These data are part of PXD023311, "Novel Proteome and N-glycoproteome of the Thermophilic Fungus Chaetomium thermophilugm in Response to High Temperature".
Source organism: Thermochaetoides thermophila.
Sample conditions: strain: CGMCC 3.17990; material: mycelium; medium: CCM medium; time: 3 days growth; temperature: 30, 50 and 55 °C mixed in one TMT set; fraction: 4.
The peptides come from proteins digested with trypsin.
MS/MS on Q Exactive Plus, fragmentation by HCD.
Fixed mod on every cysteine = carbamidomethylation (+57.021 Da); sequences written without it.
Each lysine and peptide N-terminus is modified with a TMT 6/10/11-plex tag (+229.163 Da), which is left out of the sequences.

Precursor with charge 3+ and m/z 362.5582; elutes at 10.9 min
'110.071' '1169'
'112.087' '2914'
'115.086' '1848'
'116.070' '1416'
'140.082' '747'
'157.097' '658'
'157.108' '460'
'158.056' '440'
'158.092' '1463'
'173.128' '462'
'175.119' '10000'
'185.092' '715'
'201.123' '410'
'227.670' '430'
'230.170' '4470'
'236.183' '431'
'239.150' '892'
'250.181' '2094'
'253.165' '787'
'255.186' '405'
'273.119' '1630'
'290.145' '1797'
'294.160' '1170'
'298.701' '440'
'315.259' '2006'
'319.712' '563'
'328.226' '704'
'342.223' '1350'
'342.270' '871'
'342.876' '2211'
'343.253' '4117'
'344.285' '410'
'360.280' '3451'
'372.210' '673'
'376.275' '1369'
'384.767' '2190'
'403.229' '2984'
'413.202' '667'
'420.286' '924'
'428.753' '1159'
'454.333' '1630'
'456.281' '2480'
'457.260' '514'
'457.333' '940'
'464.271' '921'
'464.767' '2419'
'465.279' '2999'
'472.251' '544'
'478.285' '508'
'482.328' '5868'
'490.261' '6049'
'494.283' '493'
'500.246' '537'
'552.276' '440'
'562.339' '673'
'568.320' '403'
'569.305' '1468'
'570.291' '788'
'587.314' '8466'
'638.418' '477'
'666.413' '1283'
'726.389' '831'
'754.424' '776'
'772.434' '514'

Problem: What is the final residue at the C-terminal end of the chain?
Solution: R, that is, arginine.

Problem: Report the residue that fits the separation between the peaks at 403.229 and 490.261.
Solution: Measured gap 87.032 versus residue mass 87.032: a match to serine (S).

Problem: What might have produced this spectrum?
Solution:
#1 LRPSLDR (confidence 99%)

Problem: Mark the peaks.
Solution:
112.09: immonium R-NH3
157.10: PS-CO internal
157.11: y1-H2O
158.09: y1-NH3
173.13: SL-CO internal
175.12: y1
185.09: PS internal
201.12: SL internal
230.17: tag ion
250.18: b2²⁺
273.12: y2-NH3
290.15: y2
294.16: y5²⁺
315.26: a1
342.22: b4²⁺
343.25: b1
372.21: y6²⁺
403.23: y3
413.20: PSLD internal
456.28: b6²⁺
472.25: y4-H2O
482.33: b2-NH3
490.26: y4
569.31: y5-H2O
570.29: y5-NH3
587.31: y5
666.41: b4-NH3
726.39: y6-NH3

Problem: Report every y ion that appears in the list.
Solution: y1, y2, y3, y4, y5 and y6.

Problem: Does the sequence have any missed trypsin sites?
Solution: Missed sites: 0.